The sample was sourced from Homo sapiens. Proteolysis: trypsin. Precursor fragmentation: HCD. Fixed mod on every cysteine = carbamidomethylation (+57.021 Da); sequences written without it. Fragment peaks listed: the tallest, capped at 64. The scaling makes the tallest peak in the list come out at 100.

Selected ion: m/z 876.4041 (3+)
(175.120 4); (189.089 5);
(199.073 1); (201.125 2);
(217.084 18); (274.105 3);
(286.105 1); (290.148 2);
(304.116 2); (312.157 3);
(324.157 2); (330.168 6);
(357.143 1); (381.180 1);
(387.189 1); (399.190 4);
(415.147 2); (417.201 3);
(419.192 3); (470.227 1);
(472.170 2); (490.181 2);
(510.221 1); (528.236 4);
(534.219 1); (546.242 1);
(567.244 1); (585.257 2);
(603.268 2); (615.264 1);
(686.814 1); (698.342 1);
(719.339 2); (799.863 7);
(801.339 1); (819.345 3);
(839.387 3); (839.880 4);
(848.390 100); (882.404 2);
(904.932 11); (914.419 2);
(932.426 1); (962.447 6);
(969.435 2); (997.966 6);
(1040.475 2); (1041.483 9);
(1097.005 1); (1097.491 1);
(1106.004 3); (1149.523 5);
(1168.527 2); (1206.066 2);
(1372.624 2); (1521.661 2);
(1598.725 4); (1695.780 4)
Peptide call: SELSESADLPPEGFQASYGKDEDR
Probability: 99%
Molecular formula: C111H167N29O45
Error: +8.9 ppm
Explained intensity: 94%
Backbone bonds with an ion: 19 of 23
Species: Homo sapiens
Order taken from the database: S1-E2, P11-E12, G13-F14, G19-K20
Labelled peaks:
(175.120 4) (y1); (189.089 5) (a2);
(199.073 1) (b2-H2O); (201.125 2) (internal-LS);
(217.084 18) (b2); (274.105 3) (internal-SAD);
(286.105 1) (internal-SES-H2O); (290.148 2) (y2);
(304.116 2) (internal-SES); (312.157 3) (b3-H2O);
(324.157 2) (internal-PPE); (330.168 6) (b3);
(357.143 1) (n/a); (381.180 1) (internal-PPEG);
(387.189 1) (internal-SADL); (399.190 4) (b4-H2O);
(415.147 2) (n/a); (417.201 3) (b4);
(419.192 3) (y3); (470.227 1) (n/a);
(472.170 2) (n/a); (490.181 2) (n/a);
(510.221 1) (n/a); (528.236 4) (b5-H2O);
(534.219 1) (y4); (546.242 1) (b5);
(567.244 1) (n/a); (585.257 2) (n/a);
(603.268 2) (n/a); (615.264 1) (b6-H2O);
(686.814 1) (y12(2+)); (698.342 1) (n/a);
(719.339 2) (y6); (799.863 7) (y14(2+));
(801.339 1) (b8-H2O); (819.345 3) (b8);
(839.387 3) (y15-H2O(2+)); (839.880 4) (y15-NH3(2+));
(848.390 100) (y15(2+)); (882.404 2) (y7);
(904.932 11) (y16(2+)); (914.419 2) (b9-H2O);
(932.426 1) (b9); (962.447 6) (y17(2+));
(969.435 2) (y8); (997.966 6) (y18(2+));
(1040.475 2) (y9); (1041.483 9) (y19(2+));
(1097.005 1) (y20-H2O(2+)); (1097.491 1) (y20-NH3(2+));
(1106.004 3) (y20(2+)); (1149.523 5) (y21(2+));
(1168.527 2) (y10); (1206.066 2) (y22(2+));
(1372.624 2) (y12); (1521.661 2) (n/a);
(1598.725 4) (y14); (1695.780 4) (y15)